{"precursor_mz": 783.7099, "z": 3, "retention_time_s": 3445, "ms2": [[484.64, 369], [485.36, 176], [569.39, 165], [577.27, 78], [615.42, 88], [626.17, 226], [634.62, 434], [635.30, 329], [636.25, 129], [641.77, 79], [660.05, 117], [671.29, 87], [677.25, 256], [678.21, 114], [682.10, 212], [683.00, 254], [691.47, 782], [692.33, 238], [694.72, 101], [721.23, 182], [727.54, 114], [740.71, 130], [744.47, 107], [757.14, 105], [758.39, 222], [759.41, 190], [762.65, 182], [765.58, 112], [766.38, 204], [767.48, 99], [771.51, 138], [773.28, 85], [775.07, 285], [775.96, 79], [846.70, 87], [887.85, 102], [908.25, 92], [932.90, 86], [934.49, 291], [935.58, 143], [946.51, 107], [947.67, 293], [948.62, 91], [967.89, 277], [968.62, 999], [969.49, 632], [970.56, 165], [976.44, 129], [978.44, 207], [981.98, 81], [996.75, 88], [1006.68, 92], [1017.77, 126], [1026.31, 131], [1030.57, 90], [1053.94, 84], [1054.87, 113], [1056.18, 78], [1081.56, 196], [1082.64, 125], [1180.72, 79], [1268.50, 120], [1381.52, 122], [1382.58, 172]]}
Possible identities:
1) GGGGFHDPDDTVLIPITTAM(+15.99)YR (very likely)
Monoisotopic mass: 2348.1107 Da
Explained intensity: 37%
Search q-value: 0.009
Measured neutral mass: 2348.108 Da
Peak assignments:
y8++: 484.64
y3: 485.36
b13++: 634.62
b14++: 691.47
y6: 758.39
b19++: 932.90
y8: 968.62
y8 13C: 969.49
b20++: 1006.68
b11: 1056.18
y9: 1081.56
y9 13C: 1082.64
b13: 1268.50
b14: 1381.52

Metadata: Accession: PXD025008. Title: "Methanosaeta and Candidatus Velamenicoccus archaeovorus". Recorded for this sample: run type: fraction series; organism: Methanosaeta and Candidatus Velamenicoccus archaeovorus (enrichment culture); material: cells; medium: methanogenic medium with limonene as carbon source; fraction: gel slice 01. Proteolysis: trypsin. MS/MS on LTQ Orbitrap Velos, fragmentation by CID. Expect fragment mass errors of up to 0.5 m/z.